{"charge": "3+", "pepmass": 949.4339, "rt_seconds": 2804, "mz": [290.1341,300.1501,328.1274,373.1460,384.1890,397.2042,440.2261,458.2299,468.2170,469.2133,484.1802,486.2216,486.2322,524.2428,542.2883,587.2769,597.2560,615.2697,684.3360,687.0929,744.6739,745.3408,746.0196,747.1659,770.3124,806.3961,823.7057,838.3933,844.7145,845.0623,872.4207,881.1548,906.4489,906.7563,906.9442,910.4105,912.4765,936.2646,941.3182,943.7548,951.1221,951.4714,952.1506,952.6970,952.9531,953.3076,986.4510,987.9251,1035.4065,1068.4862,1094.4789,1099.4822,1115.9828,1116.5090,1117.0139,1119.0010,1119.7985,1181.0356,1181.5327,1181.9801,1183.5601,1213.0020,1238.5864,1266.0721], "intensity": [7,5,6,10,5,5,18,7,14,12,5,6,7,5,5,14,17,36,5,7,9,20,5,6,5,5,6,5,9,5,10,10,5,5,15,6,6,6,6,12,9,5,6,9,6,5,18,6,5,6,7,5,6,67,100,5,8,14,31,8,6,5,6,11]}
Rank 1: EWGLEPYC[Carbamidomethyl]PSTC[Carbamidomethyl]QRPLPSSTPMPR (good, 90%)
PTMs: carbamidomethylation on C8 and carbamidomethylation on C12; Calculated monoisotopic mass: 2845.2986 Da; Explained intensity: 55%; Backbone bonds with an ion: 7 of 23; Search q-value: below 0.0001; Neutral mass: 2845.280 Da
Explained peaks: [(1117.0139, "y19++ isotope"), (1116.5090, "y19++"), (615.2697, "b5"), (1181.5327, "y20++ isotope"), (986.4510, "y17++"), (597.2560, "b5-H2O"), (468.2170, "b4-H2O"), (1181.0356, "y20++"), (587.2769, "a5"), (943.7548, "p-NH3+++"), (1266.0721, "y22++"), (373.1460, "b3"), (872.4207, "y8"), (486.2322, "b4"), (987.9251, "b16++"), (1035.4065, "b8"), (300.1501, "GLE internal"), (906.4489, "y16++"), (397.2042, "GLEP internal")]

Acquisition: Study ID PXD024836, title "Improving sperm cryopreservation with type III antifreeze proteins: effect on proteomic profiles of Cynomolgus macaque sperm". Sample details: organism: Macaca fascicularis; material: sperm. Proteolytic enzyme: trypsin. The instrument was timsTOF Pro.